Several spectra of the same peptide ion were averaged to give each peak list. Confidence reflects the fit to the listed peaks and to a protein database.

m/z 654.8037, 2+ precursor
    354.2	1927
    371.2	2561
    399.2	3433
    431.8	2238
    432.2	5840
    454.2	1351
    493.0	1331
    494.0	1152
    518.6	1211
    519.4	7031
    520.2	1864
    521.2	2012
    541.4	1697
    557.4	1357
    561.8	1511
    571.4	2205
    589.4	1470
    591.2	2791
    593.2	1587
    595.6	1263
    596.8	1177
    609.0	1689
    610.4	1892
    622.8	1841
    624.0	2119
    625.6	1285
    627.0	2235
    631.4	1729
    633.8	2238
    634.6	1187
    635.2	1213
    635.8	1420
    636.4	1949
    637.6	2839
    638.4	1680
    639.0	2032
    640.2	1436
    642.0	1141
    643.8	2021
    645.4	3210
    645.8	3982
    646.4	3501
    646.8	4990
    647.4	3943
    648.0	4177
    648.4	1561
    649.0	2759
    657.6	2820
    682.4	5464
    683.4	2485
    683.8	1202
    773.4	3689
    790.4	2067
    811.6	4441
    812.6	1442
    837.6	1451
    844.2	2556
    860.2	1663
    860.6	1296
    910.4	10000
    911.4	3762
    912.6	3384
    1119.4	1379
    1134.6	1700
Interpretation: GNNIVEYSPC(cam)R
Conf.: firm, 99%
Mods: carbamidomethylation on C10
Elemental formula: C54H85N17O19S
Explained intensity: 34%
Order taken from the database: G1-I4, P9-C10
Annotated peaks:
a4+: 371.2
b4+: 399.2
y3+: 432.2
y4+: 519.4
parent-H2O++: 645.8
y5+: 682.4
y5+ iso1: 683.4
b7+: 790.4
y6+: 811.6
y6+ iso1: 812.6
y7+: 910.4
y7+ iso1: 911.4
b10+: 1134.6

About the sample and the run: The sample material stems from Danio rerio. Frag. method: CID. Fragment tolerance: 0.5 m/z.